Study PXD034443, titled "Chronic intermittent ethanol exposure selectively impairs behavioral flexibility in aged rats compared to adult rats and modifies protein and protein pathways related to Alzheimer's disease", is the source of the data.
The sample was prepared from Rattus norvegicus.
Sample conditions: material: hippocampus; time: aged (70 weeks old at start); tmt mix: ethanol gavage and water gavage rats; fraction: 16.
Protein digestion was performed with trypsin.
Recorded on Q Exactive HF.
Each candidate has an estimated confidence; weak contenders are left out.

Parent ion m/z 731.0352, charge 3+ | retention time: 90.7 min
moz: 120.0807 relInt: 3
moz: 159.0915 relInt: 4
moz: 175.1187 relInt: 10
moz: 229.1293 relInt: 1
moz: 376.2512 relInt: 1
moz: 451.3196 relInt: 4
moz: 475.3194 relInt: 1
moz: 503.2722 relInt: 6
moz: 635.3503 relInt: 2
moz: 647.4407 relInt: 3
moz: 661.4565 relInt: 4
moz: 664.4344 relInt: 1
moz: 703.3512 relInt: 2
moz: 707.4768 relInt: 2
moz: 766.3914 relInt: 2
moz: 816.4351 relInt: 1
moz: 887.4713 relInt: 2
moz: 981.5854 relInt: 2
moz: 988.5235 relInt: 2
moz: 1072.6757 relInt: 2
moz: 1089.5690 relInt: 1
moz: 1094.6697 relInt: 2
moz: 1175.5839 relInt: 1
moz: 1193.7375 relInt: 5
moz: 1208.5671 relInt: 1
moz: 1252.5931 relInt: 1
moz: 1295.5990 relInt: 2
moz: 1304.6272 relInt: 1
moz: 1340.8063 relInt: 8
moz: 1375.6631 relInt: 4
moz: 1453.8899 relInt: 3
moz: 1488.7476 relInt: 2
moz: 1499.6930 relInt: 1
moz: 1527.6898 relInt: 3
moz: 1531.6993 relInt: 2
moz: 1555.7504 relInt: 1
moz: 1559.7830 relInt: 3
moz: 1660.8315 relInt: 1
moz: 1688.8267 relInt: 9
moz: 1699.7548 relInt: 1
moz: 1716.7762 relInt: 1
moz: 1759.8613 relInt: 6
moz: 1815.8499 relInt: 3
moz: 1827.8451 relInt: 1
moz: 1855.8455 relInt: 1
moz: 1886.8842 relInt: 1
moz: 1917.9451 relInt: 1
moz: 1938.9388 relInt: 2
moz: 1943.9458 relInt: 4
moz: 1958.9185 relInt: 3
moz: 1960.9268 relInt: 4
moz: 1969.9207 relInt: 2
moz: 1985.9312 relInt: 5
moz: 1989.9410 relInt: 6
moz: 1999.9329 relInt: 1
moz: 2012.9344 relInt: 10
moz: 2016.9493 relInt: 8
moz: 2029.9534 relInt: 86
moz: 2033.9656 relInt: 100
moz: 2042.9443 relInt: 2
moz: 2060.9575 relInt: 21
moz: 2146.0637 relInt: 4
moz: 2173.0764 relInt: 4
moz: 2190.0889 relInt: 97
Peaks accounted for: no assignments
Peptide: no reliable match
Observed mass: 2190.084 Da